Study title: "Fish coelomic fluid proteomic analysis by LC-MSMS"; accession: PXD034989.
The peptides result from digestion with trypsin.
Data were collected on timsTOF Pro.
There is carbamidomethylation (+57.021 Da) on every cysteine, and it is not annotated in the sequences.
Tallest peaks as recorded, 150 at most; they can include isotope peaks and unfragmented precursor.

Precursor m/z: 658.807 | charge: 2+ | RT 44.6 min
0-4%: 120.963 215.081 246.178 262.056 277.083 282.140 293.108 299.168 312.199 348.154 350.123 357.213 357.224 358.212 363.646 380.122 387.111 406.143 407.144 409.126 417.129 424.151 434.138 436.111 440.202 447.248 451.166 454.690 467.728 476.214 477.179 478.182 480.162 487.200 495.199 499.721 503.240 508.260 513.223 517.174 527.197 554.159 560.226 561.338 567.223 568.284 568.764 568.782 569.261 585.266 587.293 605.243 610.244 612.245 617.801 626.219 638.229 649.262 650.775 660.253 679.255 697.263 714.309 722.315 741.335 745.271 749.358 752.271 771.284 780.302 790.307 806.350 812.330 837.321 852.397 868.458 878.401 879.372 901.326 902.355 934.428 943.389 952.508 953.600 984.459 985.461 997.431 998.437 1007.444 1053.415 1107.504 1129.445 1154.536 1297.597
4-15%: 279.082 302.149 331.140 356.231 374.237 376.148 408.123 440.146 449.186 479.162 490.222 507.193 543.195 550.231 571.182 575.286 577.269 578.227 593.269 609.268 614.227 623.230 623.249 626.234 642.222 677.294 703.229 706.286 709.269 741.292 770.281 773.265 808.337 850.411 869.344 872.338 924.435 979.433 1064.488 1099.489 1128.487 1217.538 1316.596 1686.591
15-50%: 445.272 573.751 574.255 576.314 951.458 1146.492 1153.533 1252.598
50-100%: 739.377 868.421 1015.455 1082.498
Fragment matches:
246.178  y2
374.237  y3
445.272  y4
576.314  y5
739.377  y6
868.421  y7
1015.455  y8
1146.492  y9
573.751  y9^2
1217.538  y10
609.268  y10^2
302.149  b3
449.186  b4
578.227  b5
741.292  b6
872.338  b7
357.213  y3-17
850.411  y7-18
951.458  y8-64
997.431  y8-18
499.721  y8-17^2
1082.498  y9-64
1128.487  y9-18
1153.533  y10-64
577.269  y10-64^2
560.226  b5-18
677.294  b6-64
808.337  b7-64
879.372  b8-64
1053.415  b9-18
550.231  a5
1316.596  precursor
277.083  int. M[Oxidation]E
279.082  int. MM[Oxidation]
299.168  int. AQV
331.140  int. MAQ
406.143  int. EYM-18
408.123  int. MM[Oxidation]E
424.151  int. EYM
440.146  int. M[Oxidation]EY
479.162  int. AMM[Oxidation]E
571.182  int. MM[Oxidation]EY
409.126  int. MM[Oxidation]E M+1
480.162  int. AMM[Oxidation]E M+1
574.255  y9^2 M+1
998.437  y8-18 M+1
1154.536  y10-64 M+1
Matches:
1) VAMM[Oxidation]EYMAQVK (confident, 99%)
Modifications: oxidation on M4
Calculated monoisotopic mass: 1315.5975 Da
Measured neutral mass: 1315.599 Da
Residues the ladder does not order: V10-K11